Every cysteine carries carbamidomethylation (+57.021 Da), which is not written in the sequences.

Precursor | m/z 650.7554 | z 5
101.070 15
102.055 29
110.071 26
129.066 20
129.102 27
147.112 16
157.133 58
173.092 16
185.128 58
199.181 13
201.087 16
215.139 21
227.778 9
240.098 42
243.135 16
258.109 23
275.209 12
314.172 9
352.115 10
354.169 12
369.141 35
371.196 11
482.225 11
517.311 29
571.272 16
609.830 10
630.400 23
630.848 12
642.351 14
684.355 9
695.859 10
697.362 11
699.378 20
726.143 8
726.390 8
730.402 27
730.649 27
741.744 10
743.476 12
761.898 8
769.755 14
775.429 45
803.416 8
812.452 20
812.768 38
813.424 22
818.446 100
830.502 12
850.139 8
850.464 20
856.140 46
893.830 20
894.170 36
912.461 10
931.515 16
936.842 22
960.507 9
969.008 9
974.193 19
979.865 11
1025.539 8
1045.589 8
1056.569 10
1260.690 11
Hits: {"LAEQELIETSERVQLLHSQNTSLINQKK": "confident"}
Mods: none
Molecular formula: C139H237N41O48
Calculated monoisotopic mass: 3248.7365 Da
Mass error: +1.3 ppm
Explained intensity: 65%
Observed mass: 3248.741 Da
Fragment assignments: 101.07 imm. Q | 102.06 imm. E | 110.07 imm. H | 129.10 y1-H2O | 147.11 y1 | 157.13 a2 | 173.09 int AE-CO | 185.13 b2 | 201.09 int AE | 215.14 int EL-CO | 240.10 int EQ-H2O | 243.14 int EL | 258.11 int EQ | 275.21 y2 | 314.17 b3 | 517.31 y4 | 571.27 b5 | 630.40 y5 | 630.85 y11^2+ | 684.36 b6 | 699.38 y12^2+ | 741.74 y19^3+ | 743.48 y6 | 775.43 y20^3+ | 812.45 y14^2+ | 818.45 y21^3+ | 830.50 y7 | 856.14 y22^3+ | 893.83 y23^3+ | 894.17 y23^3+ M+1 | 936.84 y24^3+ | 1045.59 y9 | 1260.69 y11

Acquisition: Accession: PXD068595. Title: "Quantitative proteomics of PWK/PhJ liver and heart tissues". The sample is from Mus musculus. Conditions of this sample: strain: PWK/PhJ; material: heart. Proteins were digested with trypsin. The fragmentation method was HCD, and the measurements were made on Orbitrap Exploris 480.